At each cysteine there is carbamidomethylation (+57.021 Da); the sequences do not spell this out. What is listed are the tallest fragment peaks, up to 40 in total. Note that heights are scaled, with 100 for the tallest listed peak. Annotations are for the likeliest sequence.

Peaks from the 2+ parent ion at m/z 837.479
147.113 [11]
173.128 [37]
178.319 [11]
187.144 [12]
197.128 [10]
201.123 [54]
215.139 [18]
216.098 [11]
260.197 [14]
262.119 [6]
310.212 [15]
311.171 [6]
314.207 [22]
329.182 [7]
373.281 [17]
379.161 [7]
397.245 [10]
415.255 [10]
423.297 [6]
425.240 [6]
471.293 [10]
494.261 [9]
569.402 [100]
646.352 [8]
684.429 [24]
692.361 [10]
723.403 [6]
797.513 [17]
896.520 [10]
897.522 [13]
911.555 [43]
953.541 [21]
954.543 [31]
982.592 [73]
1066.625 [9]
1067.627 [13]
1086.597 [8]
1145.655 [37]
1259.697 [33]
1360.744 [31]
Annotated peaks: y1 (147.113), y2 (260.197), y3 (373.281), y5 (569.402), y6 (684.429), y7 (797.513), y8 (911.555), y9 (982.592), y10 (1145.655), y11 (1259.697), y12 (1360.744), b2 (201.123), b3 (314.207), b4 (415.255), b6 (692.361), b4-H2O (397.245), a2 (173.128), internal LT-CO (187.144), internal PV (197.128), internal LT (215.139), internal TN (216.098), internal PVL (310.212), internal LTN-H2O (311.171), internal LTN (329.182), internal TNY (379.161), internal PVLL (423.297), internal LDPV (425.240)
Assignment: SLLTNYANLDPVLLK - 99%
Molecular formula: C77H128N18O23 | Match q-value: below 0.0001 | Stretches of unproven order: S1-L2, P11-V12

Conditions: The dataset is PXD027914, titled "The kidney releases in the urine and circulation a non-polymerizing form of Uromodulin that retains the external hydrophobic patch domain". Recorded for this sample: organism: Homo sapiens; method: Orbitrap Fusion Lumos, trypsin digest, EThcD. The proteins were cleaved with trypsin. Fragmentation mode: HCD.